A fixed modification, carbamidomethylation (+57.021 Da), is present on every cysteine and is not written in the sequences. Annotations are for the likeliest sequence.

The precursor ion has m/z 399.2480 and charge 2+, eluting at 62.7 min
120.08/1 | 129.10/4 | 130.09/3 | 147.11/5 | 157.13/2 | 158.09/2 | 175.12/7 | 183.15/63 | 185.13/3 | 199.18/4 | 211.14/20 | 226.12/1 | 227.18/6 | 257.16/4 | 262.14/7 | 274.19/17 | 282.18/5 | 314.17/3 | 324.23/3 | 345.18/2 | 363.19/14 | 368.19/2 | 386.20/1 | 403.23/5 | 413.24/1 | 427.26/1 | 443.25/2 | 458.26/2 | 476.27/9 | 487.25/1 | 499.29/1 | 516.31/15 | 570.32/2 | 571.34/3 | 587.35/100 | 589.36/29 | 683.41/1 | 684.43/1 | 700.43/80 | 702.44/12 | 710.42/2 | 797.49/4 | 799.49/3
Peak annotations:
- y1 +R, 175.12
- y2 +V, 274.19
- y3 +E, 403.23
- y4 +L, 516.31
- y5 +A, 587.35
- y6 +L, 700.43
- b2 +PL, 211.14
- b3 +A, 282.18
- y1-NH3, 158.09
- y2-NH3, 257.16
- y3-NH3, 386.20
- y4-NH3, 499.29
- y5-NH3, 570.32
- y6-NH3, 683.41
- a2, 183.15
- p, 797.49
- LA-CO internal, 157.13
- LA internal, 185.13
- ALE internal, 314.17
- ALEV internal, 413.24
- LALE internal, 427.26
Match: PLALEVR
P(correct): 0.99
Modifications: none
Molecular formula: C36H64N10O10
Calculated mass: 796.4807 Da
Backbone bonds with an ion: 6 of 6
Observed mass: 796.481 Da
Specificity: one end was not made by the enzyme
Order not fixed by the main ion series: none

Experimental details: The proteins had been digested by trypsin. Mass spectrometer: Orbitrap Exploris 480.